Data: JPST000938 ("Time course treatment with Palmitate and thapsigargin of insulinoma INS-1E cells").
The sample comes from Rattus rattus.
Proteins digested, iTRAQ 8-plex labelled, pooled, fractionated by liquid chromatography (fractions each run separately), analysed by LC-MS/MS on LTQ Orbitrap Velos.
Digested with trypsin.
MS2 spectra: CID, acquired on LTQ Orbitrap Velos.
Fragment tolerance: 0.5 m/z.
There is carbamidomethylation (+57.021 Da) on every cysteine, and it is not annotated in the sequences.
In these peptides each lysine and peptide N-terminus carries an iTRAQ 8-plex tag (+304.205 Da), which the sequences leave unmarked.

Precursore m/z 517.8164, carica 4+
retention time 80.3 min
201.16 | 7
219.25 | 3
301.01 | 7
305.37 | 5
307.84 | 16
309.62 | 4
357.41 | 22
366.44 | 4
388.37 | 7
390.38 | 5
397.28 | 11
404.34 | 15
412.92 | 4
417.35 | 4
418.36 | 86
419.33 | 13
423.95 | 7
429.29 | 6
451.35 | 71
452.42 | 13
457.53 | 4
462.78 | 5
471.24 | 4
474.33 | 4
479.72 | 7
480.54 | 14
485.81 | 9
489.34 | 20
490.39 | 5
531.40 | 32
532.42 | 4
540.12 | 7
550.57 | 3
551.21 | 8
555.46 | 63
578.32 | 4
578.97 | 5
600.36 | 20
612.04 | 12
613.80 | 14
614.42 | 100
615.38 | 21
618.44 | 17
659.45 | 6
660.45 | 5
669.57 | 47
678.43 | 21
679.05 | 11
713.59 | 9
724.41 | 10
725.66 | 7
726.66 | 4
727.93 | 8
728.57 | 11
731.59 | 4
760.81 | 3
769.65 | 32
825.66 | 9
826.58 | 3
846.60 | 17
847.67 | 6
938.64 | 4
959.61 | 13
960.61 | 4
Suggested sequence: IISLDLPVAEVYK - 99%
PTMs: only the fixed ones | Error: -3.7 ppm | Bond coverage: 10 of 12 | Protein: E3 ubiquitin-protein ligase UBR4 (Ubr4, Q2TL32) | Residues whose order the peaks leave open: P7-A9
Fragment ions: 307.84 is y_2++; 357.41 is y_3++; 390.38 is a_1; 418.36 is b_1; 419.33 is b_1 isotope; 451.35 is y_1; 452.42 is y_1 isotope; 480.54 is b_6++; 531.40 is b_2; 532.42 is b_2 isotope; 555.46 is y_7++; 600.36 is b_3-H2O; 612.04 is y_8++; 613.80 is b_9++; 614.42 is y_2; 615.38 is y_2 isotope; 618.44 is b_3; 669.57 is y_9++; 678.43 is b_10++; 713.59 is y_3 or b_4-H2O; 727.93 is b_11++; 731.59 is b_4; 769.65 is y_11++; 846.60 is b_5; 847.67 is b_5 isotope; 959.61 is b_6; 960.61 is b_6 isotope